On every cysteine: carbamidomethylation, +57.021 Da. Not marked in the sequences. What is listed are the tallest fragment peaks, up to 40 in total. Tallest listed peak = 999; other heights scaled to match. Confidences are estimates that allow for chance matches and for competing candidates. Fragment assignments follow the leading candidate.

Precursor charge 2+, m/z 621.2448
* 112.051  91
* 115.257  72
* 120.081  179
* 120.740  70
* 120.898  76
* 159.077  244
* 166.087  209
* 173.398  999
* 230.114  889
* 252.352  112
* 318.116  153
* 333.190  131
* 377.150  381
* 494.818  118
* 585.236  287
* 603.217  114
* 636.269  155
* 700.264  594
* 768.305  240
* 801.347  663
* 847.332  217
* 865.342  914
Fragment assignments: 166.09 [y1 +F], 865.34 [y8], 159.08 [b2 +SA], 230.11 [b3 +A], 377.15 [b4 +M[Oxidation]], 801.35 [y8-64], 847.33 [y8-18], 585.24 [internal PPGGM[Oxidation]E], 120.08 [imm F]
Best candidate: SAAM[Oxidation]PPGGM[Oxidation]EDF
Confidence: 90%
Alternative assignments: none in contention
PTMs: oxidation on M4 and oxidation on M9
Chemical formula: C51H76N12O20S2
Monoisotopic mass: 1240.4740 Da
Explained intensity: 58%
Backbone bonds with an ion: 4 of 11
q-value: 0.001
Residues the ladder does not order: S1-A2, P5-D11

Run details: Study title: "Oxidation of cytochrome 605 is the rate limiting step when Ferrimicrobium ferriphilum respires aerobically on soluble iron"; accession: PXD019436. This sample is of Ferrimicrobium acidiphilum DSM 19497 origin. Experimental condition: run type: fraction series; strain: DSM 19497; material: cells; fraction: basic reverse phase fraction 02. Peptides were produced with trypsin as the protease. Acquisition: HCD on Orbitrap Fusion.